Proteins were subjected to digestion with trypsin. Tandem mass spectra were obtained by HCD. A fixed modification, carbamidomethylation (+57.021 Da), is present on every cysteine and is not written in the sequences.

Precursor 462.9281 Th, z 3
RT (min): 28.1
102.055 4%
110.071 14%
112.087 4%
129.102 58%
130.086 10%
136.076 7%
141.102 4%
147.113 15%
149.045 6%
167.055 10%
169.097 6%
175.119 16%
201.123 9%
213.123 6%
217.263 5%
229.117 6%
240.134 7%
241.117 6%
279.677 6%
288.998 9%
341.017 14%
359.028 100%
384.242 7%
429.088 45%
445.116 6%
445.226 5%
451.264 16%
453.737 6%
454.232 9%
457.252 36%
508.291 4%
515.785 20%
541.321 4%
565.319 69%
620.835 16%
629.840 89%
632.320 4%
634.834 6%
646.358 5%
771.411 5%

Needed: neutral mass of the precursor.
By the relation M = (m/z − 1.00728) × 3, M is 1385.762 Da.

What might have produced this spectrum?
- KEVELTEINRR | very strong, 99%

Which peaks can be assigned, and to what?
629.840 y10++; 565.319 y9++; 457.252 parent-NH3+++; 515.785 y8++; 451.264 y7++; 620.835 y10-H2O++; 175.119 y1; 201.123 int(EV-CO); 240.134 b2-H2O; 229.117 int(EV); 279.677 y4++; 241.117 b2-NH3; 771.411 y6-NH3; 541.321 y4-NH3; 102.055 imm. E; 112.087 imm. R-NH3